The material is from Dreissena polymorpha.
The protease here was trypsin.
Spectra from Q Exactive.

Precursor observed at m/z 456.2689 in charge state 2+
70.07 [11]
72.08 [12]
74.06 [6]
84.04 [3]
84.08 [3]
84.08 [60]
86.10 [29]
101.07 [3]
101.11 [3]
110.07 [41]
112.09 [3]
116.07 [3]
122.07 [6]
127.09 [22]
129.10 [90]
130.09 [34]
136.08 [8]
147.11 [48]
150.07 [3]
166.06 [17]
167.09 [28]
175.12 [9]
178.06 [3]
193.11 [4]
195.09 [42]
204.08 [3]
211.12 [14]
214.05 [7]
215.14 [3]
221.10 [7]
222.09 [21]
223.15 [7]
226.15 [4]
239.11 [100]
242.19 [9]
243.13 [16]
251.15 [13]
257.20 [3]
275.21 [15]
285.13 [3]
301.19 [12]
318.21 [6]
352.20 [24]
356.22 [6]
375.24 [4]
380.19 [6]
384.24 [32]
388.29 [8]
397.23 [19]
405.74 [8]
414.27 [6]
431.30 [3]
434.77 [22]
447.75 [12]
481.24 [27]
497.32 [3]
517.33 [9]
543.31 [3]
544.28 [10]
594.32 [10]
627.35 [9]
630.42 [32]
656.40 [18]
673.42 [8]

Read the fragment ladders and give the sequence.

The neutral mass of the precursor (m/z 456.2689, 2+) is 910.523 Da.

For the y series, read from the C-terminus and start from water plus a proton (19.018):
y1 147.11: +128.09 = K
y2 318.21: +171.10 = K(+43.01)
y3 431.30: +113.09 = L/I
y5 673.42: +242.12 = a gap that may be E + L/I, or K + N, or N + Q (this step gives no order)
Between the last y ion and the whole peptide (MH+): 238.11 = a gap that may be H + T (this step gives no order)

b series, reading in from the N-terminus, initial value a proton (1.007):
b2 239.11: +238.10 = a gap that may be H + T (this step gives no order)
b3 352.20: +113.09 = L/I
b4 481.24: +129.04 = E
b5 594.32: +113.08 = L/I
Last b ion to whole peptide (MH+, less water): 299.20 = an unassigned stretch

Together the steps give <238.10>LELK(+43.01)K, with each open stretch written as its mass. L stands for leucine or isoleucine, which have the same mass.

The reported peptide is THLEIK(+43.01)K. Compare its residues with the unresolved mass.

The gap of 238.10 is TH, calculated 238.107.
The whole peptide comes to 910.524 Da, against 910.523 measured.

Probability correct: 90%
Peaks accounted for: 147.11: y1 | 318.21: y2 | 431.30: y3 | 673.42: y5 | 405.74: y6 2+ | 239.11: b2 | 352.20: b3 | 481.24: b4 | 594.32: b5 | 129.10: y1-H2O | 130.09: y1-NH3 | 301.19: y2-NH3 | 414.27: y3-NH3 | 543.31: y4-NH3 | 656.40: y5-NH3 | 397.23: y6-NH3 2+ | 221.10: b2-H2O | 74.06: a1 | 211.12: a2 | 447.75: precursor-NH3 2+ | 215.14: internal LE-CO | 223.15: internal HL-CO | 243.13: internal LE | 251.15: internal HL | 356.22: internal LEI | 380.19: internal HLE | 84.04: immonium E-H2O | 84.08: immonium K-NH3 | 86.10: immonium L/I | 101.11: immonium K | 110.07: immonium H